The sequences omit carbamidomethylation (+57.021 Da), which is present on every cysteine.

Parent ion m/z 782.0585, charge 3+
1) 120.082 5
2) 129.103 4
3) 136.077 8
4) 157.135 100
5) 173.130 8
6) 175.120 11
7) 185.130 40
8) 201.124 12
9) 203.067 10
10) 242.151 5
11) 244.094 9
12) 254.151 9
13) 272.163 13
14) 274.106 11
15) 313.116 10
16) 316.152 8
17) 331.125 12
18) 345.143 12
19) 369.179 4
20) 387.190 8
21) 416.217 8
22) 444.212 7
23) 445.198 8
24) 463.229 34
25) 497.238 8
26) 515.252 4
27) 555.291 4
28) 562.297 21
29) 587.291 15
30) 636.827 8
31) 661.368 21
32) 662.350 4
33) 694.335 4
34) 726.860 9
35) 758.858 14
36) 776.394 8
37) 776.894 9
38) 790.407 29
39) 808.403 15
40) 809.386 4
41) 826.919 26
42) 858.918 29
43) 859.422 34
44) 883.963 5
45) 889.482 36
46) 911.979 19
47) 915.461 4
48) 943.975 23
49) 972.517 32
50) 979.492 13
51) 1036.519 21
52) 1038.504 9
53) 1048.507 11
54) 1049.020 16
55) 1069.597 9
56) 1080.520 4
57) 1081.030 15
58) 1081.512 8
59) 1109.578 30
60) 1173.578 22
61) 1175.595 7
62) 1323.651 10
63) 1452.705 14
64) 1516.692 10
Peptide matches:
1. ALSDAGLTVEDVHM(ox)VEVVGSGSR [99%]
Molecular formula: C97H162N28O37S | Bond coverage: 18 of 22 | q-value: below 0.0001 | Observed mass: 2343.154 Da
Identified fragments: 157.135 a2 | 185.130 b2 | 889.482 y9 | 463.229 y5 | 859.422 y16++ iso1 | 972.517 y10-CH4SO | 1109.578 y11-CH4SO | 858.918 y16++ | 790.407 y8 | 826.919 y16-CH4SO++ | 943.975 y18++ | 1173.578 y11 | 562.297 y6 | 661.368 y7 | 1036.519 y10 | 911.979 y18-CH4SO++ | 587.291 y11++ | 808.403 y15++ | 758.858 y14++ | 979.492 y19++ | 272.163 b3 | 331.125 internal SDAG | 201.124 internal LS | 175.120 y1 | 274.106 internal SDA | 203.067 internal SD | 726.860 y14-CH4SO++ | 244.094 internal DAG | 254.151 b3-H2O | 776.894 y15-CH4SO++ iso1 | 445.198 internal TVED | 387.190 b4 | 316.152 internal LSD | 497.238 b6-H2O | 776.394 y15-CH4SO++ | 636.827 y12++ | 173.130 internal LS-CO | 242.151 internal AGL | 1080.520 y21++ | 555.291 y11-CH4SO++ | 915.461 y17++ | 369.179 b4-H2O | 694.335 y13++ | 515.252 b6

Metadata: The origin of the sample is Arabidopsis thaliana. Recorded for this sample: strain: Col-0; genotype: wild type; material: seedlings (cotyledons); treatment: lincomycin; time: 6 days after sowing; extract: soluble protein fraction. Digest: trypsin. Spectra were acquired on Q Exactive.